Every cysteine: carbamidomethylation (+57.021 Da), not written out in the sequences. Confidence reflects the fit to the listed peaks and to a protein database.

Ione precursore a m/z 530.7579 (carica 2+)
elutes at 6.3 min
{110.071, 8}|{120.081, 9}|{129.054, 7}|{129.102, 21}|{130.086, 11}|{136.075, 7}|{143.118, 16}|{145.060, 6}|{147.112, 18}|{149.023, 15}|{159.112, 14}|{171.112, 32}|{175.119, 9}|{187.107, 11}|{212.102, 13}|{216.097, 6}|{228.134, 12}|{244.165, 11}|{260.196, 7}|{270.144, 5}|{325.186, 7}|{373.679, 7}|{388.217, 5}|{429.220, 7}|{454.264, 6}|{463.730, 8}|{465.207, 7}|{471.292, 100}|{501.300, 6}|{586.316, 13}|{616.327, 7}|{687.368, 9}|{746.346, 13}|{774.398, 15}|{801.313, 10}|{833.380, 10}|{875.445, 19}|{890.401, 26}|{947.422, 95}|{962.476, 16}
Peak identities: y1-H2O at 129.102 | y1-NH3 at 130.086 | a2 at 143.118 | GS internal at 145.060 | y1 at 147.112 | b2 at 171.112 | PN internal at 212.102 | b3 at 228.134 | y2 at 260.196 | PNI internal at 325.186 | y6++ at 373.679 | y4-NH3 at 454.264 | y9-H2O++ at 465.207 | y4 at 471.292 | y5 at 586.316 | y6 at 746.346 | b8 at 801.313 | y7 at 833.380 | y8 at 890.401 | y9 at 947.422
Putative peptide: IGGSCDPNIK
Estimated confidence: 99%
Modified residues: only the fixed ones
Molecular formula: C43H73N13O16S
Calculated mass: 1059.5019 Da
Precursor error: -0.6 ppm
Share of listed intensity explained: 69%
From protein: Dolichyl-diphosphooligosaccharide--protein glycosyltransferase subunit STT3 (stt3, Q54NM9)
Protein's organism: Dictyostelium discoideum
Measured neutral mass: 1059.501 Da
Residues whose order the peaks leave open: P7-N8
Probable co-eluting peptide: VSTSADIGSPK [z=2] - b2 at 187.107 | y2 at 244.165 | y4 at 388.217 | y5 at 501.300 | y6 at 616.327 | y7 at 687.368 | y8 at 774.398 | y9 at 875.445 | y10 at 962.476

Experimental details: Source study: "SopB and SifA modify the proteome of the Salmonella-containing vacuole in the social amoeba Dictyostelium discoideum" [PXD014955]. Species listed for the study: Dictyostelium discoideum and Salmonella enterica subsp. enterica serovar Typhimurium str. 14028S. Proteins were cut into peptides with trypsin. Mass spectrometer Q Exactive, fragmentation HCD.